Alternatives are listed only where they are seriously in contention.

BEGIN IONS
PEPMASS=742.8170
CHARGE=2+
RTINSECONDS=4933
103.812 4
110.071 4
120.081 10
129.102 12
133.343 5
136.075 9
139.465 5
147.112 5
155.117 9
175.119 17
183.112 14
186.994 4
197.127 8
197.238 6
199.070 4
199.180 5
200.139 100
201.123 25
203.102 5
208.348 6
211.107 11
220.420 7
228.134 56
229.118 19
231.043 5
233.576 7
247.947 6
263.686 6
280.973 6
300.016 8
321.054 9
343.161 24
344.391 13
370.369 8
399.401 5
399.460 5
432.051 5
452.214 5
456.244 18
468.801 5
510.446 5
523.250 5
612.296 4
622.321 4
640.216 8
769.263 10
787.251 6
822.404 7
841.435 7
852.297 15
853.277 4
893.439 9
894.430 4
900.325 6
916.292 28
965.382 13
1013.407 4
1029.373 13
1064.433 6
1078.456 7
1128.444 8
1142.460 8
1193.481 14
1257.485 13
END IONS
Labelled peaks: y1 (175.119); a2 (200.139); internal LD-CO (201.123); b2-NH3 (211.107); b2 (228.134); internal LD (229.118); b3 (343.161); b4 (456.244); y4 (769.263); y5-CH4SO (852.297); y5 (916.292); y6-CH4SO (965.382); y6 (1029.373); y7-CH4SO (1078.456); y7 (1142.460); y8 (1257.485)
Plausible peptides:
  NLDLIM(ox)GC(gsh)ER (strong, 85%)
Molecular formula: C57H97N17O23S3; Calculated monoisotopic mass: 1483.6105 Da; Matched intensity: 54%; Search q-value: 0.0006; Protein match: Septum site-determining protein MinD (minD, P0AEZ5)

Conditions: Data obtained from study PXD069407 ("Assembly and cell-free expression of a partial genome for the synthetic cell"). Sample details: material: cell-free expression reaction (PURE system); time: 16 h at 37 °C; extract: tryptic digest. The protein sample was treated with trypsin for digestion. Which instrument? Q Exactive.